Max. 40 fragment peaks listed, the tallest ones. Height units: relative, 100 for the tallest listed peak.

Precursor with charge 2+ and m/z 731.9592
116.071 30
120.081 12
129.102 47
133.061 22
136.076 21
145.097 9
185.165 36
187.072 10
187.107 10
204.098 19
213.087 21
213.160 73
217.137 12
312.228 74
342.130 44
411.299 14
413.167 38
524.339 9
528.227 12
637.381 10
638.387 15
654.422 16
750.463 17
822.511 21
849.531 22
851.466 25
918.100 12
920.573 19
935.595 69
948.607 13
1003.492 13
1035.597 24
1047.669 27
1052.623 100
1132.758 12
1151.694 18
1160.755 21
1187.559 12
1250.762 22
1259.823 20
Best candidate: VIVVPGRLVNIVAN - confident
Chemical formula: C67H119N19O17
Backbone bonds with an ion: 7 of 13
Protein: Leucine--tRNA ligase (leuS, B2UM29)
Protein positions: 844-857
Species: Akkermansia muciniphila
Order taken from the database: V1-I2, P5-N10
Marked peaks:
y1	133.061
a2	185.165
y2-NH3	187.072
y2	204.098
b2	213.160
b3	312.228
b4	411.299
b10^2	524.339
PGRLVN internal	637.381
y10-NH3	1035.597
b10	1047.669
y10	1052.623
a11	1132.758
y11	1151.694
b11	1160.755
y12	1250.762
b12	1259.823
Likely co-fragmented peptide: ALLKDLPALPDEAP/2 at m/z 731.91, with y1 116.071, y2 187.107, y5 528.227, b6 654.422, b8 822.511, b9 935.595

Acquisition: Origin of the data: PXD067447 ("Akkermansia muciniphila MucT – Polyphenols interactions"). The sample comes from Akkermansia muciniphila ATCC BAA-835. Sample conditions: strain: MucT (ATCC BAA-835); material: cells; medium: basal medium; treatment: vehicle control; time: 12 h. Enzyme used for proteolysis: trypsin. MS/MS on Orbitrap Exploris 480, fragmentation by HCD.